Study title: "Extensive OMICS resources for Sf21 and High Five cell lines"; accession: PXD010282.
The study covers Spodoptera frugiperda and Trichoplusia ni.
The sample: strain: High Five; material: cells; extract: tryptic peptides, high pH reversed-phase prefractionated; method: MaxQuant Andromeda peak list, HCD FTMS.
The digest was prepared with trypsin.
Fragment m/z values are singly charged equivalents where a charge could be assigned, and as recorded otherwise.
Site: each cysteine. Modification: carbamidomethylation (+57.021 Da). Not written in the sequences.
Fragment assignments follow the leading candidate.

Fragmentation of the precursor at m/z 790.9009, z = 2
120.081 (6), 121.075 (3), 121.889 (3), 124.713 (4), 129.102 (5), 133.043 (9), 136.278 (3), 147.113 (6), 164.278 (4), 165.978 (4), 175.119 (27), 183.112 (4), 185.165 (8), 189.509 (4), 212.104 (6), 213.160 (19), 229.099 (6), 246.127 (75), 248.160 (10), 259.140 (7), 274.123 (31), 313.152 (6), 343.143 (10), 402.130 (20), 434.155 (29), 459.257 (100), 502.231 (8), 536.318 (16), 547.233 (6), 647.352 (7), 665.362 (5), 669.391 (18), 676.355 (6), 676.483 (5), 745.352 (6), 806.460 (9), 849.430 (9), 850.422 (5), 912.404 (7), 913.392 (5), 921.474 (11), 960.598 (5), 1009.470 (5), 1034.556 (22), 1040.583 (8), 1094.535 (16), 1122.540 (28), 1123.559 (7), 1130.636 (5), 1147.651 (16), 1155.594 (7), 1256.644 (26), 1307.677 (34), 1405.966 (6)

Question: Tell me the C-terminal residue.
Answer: Lysine, symbol K.

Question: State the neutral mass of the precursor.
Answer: From (m/z − 1.00728) × 2 we get 1579.787 Da.

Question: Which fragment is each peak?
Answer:
m/z 147.113: y1
m/z 248.160: y2
m/z 459.257: y4
m/z 669.391: y6
m/z 806.460: y7
m/z 921.474: y8
m/z 1034.556: y9
m/z 1147.651: y10
m/z 1307.677: y11
m/z 274.123: b2
m/z 434.155: b3
m/z 547.233: b4
m/z 912.404: b7
m/z 1009.470: b8
m/z 1122.540: b9
m/z 129.102: y1-H2O
m/z 1130.636: y10-NH3
m/z 133.043: a1
m/z 246.127: a2
m/z 212.104: internal-PN
m/z 313.152: internal-PNT
m/z 502.231: internal-CLLD

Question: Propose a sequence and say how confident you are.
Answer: CICLLDHPIPNTK
Probability correct: 0.99

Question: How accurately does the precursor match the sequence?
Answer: Theoretical m/z 790.8998; mass error +1.4 ppm.

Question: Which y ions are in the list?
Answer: y1, y2, y4, y6, y7, y8, y9, y10 and y11.

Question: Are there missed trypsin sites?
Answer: No site was missed.